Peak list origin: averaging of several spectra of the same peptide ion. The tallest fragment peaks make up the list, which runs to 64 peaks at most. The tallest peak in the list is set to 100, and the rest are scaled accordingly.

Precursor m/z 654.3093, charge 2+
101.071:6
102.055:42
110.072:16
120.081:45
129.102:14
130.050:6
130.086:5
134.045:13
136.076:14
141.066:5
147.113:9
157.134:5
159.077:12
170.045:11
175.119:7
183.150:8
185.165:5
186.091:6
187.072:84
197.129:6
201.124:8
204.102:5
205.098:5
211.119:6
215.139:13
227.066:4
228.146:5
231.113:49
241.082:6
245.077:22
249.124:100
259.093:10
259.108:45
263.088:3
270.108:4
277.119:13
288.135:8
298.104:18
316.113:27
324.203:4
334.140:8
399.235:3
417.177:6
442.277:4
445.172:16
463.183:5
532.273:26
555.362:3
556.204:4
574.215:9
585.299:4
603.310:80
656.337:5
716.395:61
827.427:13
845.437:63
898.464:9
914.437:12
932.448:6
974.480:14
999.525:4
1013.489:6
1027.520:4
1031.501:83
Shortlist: {"EFGEEIARLED": "confident"}
Modifications: none | Elemental formula: C56H86N14O22 | Matched intensity: 77% | Backbone bonds with an ion: 9 of 10 | Source protein: Transcriptional repressor NrdR (nrdR, P0A8D0)
Ions assigned:
102.055: a1
120.081: immonium F
134.045: y1
159.077: internal-GE-CO
187.072: internal-GE
205.098: internal-FG
228.146: internal-AR
241.082: internal-EE-H2O
245.077: y2-H2O
249.124: a2
259.093: internal-EE
259.108: b2-H2O
263.088: y2
277.119: b2
298.104: internal-GEE-H2O
316.113: internal-GEE
334.140: b3
399.235: internal-RLE
445.172: b4-H2O
463.183: b4
532.273: y4
574.215: b5-H2O
585.299: y5-H2O
603.310: y5
716.395: y6
827.427: y7-H2O
845.437: y7
914.437: b8-H2O
932.448: b8
974.480: y8
1013.489: y9-H2O
1027.520: b9-H2O
1031.501: y9

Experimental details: Species: Escherichia coli. The method of fragmentation was HCD.